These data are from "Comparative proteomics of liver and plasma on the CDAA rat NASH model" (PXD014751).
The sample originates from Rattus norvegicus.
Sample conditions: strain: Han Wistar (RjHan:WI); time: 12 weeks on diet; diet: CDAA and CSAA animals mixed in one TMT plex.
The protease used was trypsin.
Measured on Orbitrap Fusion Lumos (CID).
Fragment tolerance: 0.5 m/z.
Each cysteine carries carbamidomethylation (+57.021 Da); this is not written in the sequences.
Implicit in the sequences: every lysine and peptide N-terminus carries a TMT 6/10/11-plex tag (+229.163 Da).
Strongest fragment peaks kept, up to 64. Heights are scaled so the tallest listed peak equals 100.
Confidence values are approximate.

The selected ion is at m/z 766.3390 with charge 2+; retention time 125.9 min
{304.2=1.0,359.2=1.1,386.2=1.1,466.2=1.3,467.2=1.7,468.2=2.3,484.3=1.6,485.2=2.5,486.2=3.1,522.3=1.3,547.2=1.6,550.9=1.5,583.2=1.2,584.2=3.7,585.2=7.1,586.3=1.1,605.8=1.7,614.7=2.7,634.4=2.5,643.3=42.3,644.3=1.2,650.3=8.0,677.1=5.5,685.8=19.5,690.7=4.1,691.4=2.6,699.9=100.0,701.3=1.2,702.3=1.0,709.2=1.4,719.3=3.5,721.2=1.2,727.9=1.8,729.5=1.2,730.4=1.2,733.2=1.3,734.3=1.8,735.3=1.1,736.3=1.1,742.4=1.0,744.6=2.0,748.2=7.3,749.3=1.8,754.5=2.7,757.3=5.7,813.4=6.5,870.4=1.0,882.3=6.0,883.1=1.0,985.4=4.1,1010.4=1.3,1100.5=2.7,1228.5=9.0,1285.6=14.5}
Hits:
  EYQYGDDQGID (confident, 99%)
Modified residues: only the fixed ones | Monoisotopic mass: 1530.6677 Da | Bond coverage: 7 of 10 | Precursor neutral mass: 1530.663 Da | Cleavage: one end was not made by the enzyme | Residues the ladder does not order: E1-Q3, I10-D11
Annotated peaks:
{304.2=1.0 ?,359.2=1.1 ?,386.2=1.1 ?,466.2=1.3 ?,467.2=1.7 ?,468.2=2.3 ?,484.3=1.6 ?,485.2=2.5 ?,486.2=3.1 ?,522.3=1.3 ?,547.2=1.6 ?,550.9=1.5 ?,583.2=1.2 ?,584.2=3.7 ?,585.2=7.1 ?,586.3=1.1 ?,605.8=1.7 ?,614.7=2.7 ?,634.4=2.5 ?,643.3=42.3 ?,644.3=1.2 ?,650.3=8.0 b3,677.1=5.5 ?,685.8=19.5 ?,690.7=4.1 ?,691.4=2.6 ?,699.9=100.0 ?,701.3=1.2 ?,702.3=1.0 ?,709.2=1.4 ?,719.3=3.5 y7,721.2=1.2 ?,727.9=1.8 ?,729.5=1.2 ?,730.4=1.2 ?,733.2=1.3 ?,734.3=1.8 ?,735.3=1.1 ?,736.3=1.1 ?,742.4=1.0 ?,744.6=2.0 ?,748.2=7.3 ?,749.3=1.8 ?,754.5=2.7 ?,757.3=5.7 parent-H2O^2+,813.4=6.5 b4,870.4=1.0 b5,882.3=6.0 y8,883.1=1.0 y8 isotope,985.4=4.1 b6,1010.4=1.3 ?,1100.5=2.7 b7,1228.5=9.0 b8,1285.6=14.5 b9}